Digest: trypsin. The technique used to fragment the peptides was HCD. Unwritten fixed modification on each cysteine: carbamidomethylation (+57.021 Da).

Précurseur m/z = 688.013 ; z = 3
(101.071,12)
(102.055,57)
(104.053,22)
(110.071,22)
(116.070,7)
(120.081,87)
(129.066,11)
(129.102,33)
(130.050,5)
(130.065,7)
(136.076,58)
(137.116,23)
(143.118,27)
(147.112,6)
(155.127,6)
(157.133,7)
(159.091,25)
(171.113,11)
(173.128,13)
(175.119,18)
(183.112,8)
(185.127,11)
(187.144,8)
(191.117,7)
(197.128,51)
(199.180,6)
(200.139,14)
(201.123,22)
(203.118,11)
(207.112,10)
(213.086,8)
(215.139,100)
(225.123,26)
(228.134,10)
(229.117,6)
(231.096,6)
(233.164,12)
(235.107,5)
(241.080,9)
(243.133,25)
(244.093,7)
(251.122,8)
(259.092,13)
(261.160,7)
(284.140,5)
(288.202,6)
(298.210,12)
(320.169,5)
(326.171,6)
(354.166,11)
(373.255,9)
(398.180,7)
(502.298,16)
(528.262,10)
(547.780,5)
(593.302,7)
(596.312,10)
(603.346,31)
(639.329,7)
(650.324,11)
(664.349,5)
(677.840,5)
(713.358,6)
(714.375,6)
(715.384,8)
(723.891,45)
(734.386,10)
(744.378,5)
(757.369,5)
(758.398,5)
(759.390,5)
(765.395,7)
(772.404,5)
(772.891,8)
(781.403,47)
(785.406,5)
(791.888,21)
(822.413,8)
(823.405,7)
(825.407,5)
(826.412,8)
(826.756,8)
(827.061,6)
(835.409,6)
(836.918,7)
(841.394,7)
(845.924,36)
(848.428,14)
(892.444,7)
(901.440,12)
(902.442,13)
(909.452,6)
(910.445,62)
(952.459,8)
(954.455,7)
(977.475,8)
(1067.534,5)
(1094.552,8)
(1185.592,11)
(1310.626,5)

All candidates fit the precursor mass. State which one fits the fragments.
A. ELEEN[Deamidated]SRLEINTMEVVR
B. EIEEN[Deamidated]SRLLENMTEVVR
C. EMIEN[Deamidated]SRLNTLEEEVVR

EIEEN[Deamidated]SRLLENMTEVVR, candidate B. The b and y ions that match come to 10 for A, 12 for B and 3 for C.

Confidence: 0.99
Marked peaks: a2 = 215.139, y15^2 = 910.445, a1 = 102.055, y13^2 = 781.403, y12^2 = 723.891, y14^2 = 845.924, y5 = 603.346, b2-H2O = 225.123, b2 = 243.133, internal EV-CO = 201.123, immonium M = 104.053, y1 = 175.119, y4 = 502.298, y7 = 848.428, internal EE = 259.092, y15-H2O^2 = 901.440, b3-H2O = 354.166, y6 = 734.386, y3 = 373.255, internal EE-H2O = 241.080, y13-NH3^2 = 772.891, y8 = 977.475, internal TE-H2O = 213.086, y14-H2O^2 = 836.918, internal EN = 244.093, b8-H2O = 954.455, internal EV = 229.117, internal TE = 231.096, b11-H2O = 1310.626, b9-H2O = 1067.534, y13-H2O^2 = 772.404